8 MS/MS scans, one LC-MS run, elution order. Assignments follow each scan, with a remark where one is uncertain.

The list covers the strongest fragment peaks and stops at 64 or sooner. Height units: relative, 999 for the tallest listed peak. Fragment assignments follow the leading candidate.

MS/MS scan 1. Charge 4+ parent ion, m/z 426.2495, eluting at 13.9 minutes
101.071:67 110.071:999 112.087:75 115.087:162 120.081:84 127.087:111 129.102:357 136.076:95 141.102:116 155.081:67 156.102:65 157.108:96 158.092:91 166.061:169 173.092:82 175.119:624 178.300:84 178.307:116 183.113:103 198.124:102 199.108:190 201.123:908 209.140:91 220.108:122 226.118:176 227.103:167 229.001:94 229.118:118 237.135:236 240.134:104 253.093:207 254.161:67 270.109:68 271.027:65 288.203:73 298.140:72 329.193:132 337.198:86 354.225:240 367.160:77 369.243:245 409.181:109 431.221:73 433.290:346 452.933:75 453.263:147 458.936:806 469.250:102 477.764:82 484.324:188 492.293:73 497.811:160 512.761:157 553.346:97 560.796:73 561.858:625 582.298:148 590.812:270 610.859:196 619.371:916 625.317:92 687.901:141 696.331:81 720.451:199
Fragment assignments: 175.119: y1 +R, 288.203: y2 +L, 484.324: y4 +PV, 369.243: y6^2+ +PR, 433.290: y7^2+ +K, 497.811: y8^2+ +E, 561.858: y9^2+ +K, 619.371: y10^2+ +D, 687.901: y11^2+ +H, 458.936: y11^3+, 229.118: b2 +DL, 157.108: y1-H2O, 158.092: y1-NH3, 720.451: y6-NH3, 553.346: y9-NH3^2+, 610.859: y10-NH3^2+, 201.123: a2, 209.140: int. VH-CO, 237.135: int. VH, 253.093: int. HD, 254.161: int. PR, 110.071: immonium H, 112.087: immonium R-NH3
Best candidate: DLVHDKEKPRPVLR - 0.99

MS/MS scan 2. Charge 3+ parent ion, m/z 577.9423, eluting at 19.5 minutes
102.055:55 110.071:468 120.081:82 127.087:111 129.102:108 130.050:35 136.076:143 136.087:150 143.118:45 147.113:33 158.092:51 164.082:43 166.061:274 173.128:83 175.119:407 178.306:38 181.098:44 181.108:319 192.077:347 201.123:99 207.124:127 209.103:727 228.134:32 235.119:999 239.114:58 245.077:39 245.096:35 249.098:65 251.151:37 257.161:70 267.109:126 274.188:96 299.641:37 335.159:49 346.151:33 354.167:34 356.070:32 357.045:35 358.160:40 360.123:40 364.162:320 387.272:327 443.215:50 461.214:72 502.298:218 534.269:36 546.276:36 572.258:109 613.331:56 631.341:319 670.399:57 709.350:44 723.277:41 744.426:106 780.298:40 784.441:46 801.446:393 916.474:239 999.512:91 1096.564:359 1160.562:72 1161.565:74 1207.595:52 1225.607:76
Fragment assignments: 175.119: y1 +R, 274.188: y2 +V, 387.272: y3 +I, 502.298: y4 +D, 631.341: y5 +E, 744.426: y6 +L, 801.446: y7 +G, 916.474: y8 +D, 1160.562: y10 +PM(ox), 209.103: b2 +AH, 443.215: b4 +PH, 572.258: b5 +E, 335.159: b6^2+ +P, 158.092: y1-NH3, 257.161: y2-NH3, 613.331: y5-H2O, 999.512: y9-CH4SO, 1096.564: y10-CH4SO, 1225.607: y11-CH4SO, 181.108: a2, 207.124: int. HP-CO, 235.119: int. HP, 239.114: int. HE-CO, 245.077: int. ED, 245.096: int. PM(ox), 249.098: int. HE-H2O, 267.109: int. HE, 346.151: int. PHE-H2O, 358.160: int. LED, 360.123: int. PM(ox)D, 364.162: int. PHE, 461.214: int. PHEP, 723.277: int. PHEPM(ox)D, 102.055: immonium E, 110.071: immonium H, 1161.565: y10 isotope
Best candidate: AHPHEPM(ox)DGLEDIVR - 0.98

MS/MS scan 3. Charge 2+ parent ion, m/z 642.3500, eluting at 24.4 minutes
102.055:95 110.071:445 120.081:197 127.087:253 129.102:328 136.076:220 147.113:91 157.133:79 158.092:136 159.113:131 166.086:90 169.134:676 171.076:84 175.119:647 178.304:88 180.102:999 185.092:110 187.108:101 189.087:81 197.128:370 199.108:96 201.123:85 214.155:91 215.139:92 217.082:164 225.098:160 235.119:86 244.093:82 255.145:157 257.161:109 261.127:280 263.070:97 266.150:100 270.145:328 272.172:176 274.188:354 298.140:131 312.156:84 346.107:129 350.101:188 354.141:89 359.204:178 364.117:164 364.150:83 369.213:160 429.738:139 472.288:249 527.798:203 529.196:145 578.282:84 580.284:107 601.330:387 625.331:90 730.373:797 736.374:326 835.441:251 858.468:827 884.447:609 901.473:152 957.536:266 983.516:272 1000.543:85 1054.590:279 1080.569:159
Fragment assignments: -
Best candidate: no reliable match

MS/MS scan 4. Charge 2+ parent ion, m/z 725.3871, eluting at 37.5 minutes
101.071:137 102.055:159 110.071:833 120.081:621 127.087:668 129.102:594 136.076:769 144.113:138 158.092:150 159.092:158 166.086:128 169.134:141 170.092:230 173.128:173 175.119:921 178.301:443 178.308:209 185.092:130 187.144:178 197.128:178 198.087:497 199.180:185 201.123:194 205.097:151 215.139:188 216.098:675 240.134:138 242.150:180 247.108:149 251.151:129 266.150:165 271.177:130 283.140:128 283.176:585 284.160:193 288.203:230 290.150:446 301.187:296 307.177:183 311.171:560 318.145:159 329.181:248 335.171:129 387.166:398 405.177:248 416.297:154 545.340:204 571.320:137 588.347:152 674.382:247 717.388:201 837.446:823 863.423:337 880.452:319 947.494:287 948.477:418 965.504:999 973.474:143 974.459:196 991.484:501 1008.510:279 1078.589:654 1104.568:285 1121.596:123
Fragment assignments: -
Best candidate: unknown

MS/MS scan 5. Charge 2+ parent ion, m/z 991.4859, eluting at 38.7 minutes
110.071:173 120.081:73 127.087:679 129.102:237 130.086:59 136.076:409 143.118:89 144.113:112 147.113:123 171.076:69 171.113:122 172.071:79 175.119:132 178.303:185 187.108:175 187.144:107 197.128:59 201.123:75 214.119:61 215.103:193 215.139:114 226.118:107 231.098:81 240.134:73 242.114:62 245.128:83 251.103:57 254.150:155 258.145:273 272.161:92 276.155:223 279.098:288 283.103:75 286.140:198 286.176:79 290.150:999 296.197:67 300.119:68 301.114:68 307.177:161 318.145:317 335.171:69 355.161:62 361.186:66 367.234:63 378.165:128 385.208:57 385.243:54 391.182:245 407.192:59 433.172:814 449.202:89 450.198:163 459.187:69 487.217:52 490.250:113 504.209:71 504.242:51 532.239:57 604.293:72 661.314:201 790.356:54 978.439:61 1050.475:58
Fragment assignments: 147.113: y1 +K, 276.155: y2 +E, 391.182: y3 +D, 490.250: y4 +V, 604.293: y5 +N, 661.314: y6 +G, 790.356: y7 +E, 978.439: y9 +ST, 335.171: b2 +K(carb)Y, 450.198: b3 +D, 129.102: y1-H2O, 130.086: y1-NH3, 258.145: y2-H2O, 318.145: b2-NH3, 433.172: b3-NH3, 532.239: b4-NH3, 144.113: a1, 307.177: a2, 254.150: int. AVT-H2O, 272.161: int. AVT, 283.103: int. EGN-H2O, 286.140: int. DVA, 286.176: int. TLA, 301.114: int. EGN, 378.165: int. YDV, 385.208: int. DVAV, 385.243: int. AVTL, 449.202: int. YDVA, 136.076: immonium Y
Best candidate: K(carb)YDVAVTLASTEGNVDEK - 0.85

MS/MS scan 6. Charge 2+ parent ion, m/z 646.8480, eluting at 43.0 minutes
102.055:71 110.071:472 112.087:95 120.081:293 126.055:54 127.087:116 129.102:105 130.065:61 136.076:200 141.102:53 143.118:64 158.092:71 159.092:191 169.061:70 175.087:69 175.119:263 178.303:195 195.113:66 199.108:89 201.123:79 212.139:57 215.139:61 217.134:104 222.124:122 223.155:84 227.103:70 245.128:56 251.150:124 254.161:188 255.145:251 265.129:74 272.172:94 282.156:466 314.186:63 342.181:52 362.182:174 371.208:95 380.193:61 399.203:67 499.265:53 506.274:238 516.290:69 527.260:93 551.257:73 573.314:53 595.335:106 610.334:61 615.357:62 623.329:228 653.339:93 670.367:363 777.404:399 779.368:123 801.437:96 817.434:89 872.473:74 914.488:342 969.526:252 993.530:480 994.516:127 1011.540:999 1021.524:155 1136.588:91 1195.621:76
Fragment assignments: 175.119: y1 +R, 516.290: y4 +NNI, 615.357: y5 +V, 801.437: y6 +W, 872.473: y7 +A, 969.526: y8 +P, 1195.621: y10 +PE, 195.113: b2 +PP, 158.092: y1-NH3, 499.265: y4-NH3, 102.055: immonium E, 112.087: immonium R-NH3, 159.092: immonium W
Best candidate: PPEPAWVNNIR - 0.90

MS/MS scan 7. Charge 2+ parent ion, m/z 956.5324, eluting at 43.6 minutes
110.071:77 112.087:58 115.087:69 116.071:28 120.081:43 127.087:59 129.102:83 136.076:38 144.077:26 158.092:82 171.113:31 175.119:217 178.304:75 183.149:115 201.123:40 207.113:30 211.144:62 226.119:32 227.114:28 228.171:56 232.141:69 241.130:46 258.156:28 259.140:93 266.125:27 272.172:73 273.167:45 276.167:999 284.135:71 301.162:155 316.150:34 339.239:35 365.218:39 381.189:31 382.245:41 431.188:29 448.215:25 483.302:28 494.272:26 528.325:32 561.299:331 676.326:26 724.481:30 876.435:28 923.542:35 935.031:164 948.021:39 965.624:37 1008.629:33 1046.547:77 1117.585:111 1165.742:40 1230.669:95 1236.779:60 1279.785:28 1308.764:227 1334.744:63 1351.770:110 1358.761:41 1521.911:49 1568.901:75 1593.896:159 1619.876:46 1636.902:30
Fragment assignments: 175.119: y1 +R, 276.167: y2 +T, 448.215: y4 +GD, 561.299: y5 +I, 676.326: y6 +D, 876.435: y8 +TV, 1046.547: y10 +GL, 1117.585: y11 +A, 1230.669: y12 +L, 301.162: b3 +GSR, 923.542: b9, 1351.770: b13, 1636.902: b16 +IGD, 158.092: y1-NH3, 258.156: y2-H2O, 259.140: y2-NH3, 431.188: y4-NH3, 1593.896: y15-H2O, 284.135: b3-NH3, 381.189: b4-NH3, 494.272: b5-NH3, 1334.744: b13-NH3, 1619.876: b16-NH3, 273.167: a3, 948.021: parent-NH3^2+, 171.113: int. GL, 183.149: int. PI-CO, 201.123: int. TV, 211.144: int. PI, 316.150: int. TVD, 382.245: int. PIK(carb), 112.087: immonium R-NH3
Best candidate: GSRPIK(carb)LAGLTVDIGDTR - 0.85

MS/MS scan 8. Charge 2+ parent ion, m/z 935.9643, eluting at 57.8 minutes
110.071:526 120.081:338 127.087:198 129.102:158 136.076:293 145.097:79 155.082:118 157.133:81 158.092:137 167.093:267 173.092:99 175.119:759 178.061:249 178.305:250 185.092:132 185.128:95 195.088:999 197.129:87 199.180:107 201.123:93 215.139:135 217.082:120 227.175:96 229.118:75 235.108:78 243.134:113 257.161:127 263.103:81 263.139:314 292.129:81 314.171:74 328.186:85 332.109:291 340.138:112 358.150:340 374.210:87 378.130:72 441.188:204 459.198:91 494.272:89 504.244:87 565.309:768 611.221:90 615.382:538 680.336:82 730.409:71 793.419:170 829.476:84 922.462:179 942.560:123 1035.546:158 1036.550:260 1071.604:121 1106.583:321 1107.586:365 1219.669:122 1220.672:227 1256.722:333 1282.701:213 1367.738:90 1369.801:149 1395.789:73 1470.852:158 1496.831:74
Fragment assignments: 175.119: y1 +R, 494.272: y4 +GYV, 565.309: y5 +A, 680.336: y6 +D, 793.419: y7 +L, 922.462: y8 +E, 1035.546: y9 +L, 1106.583: y10 +A, 1219.669: y11 +L, 173.092: b2 +AT, 158.092: y1-NH3, 257.161: y2-NH3, 155.082: b2-H2O, 145.097: a2, 292.129: int. AGY, 314.171: int. ALE, 332.109: int. TDD, 378.130: int. DDF, 120.081: immonium F, 136.076: immonium Y, 1036.550: y9 isotope, 1107.586: y10 isotope, 1220.672: y11 isotope
Best candidate: ATTDDFLALELDAGYVR as its M+1 isotope - 0.99

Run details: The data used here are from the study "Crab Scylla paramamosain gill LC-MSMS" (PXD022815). The sample derives from Scylla paramamosain. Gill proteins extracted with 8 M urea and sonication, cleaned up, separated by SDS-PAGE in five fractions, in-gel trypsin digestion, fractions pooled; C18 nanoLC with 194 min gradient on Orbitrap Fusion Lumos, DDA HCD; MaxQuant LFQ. Enzyme used for proteolysis: trypsin. MS2 spectra: HCD, acquired on Orbitrap Fusion Lumos.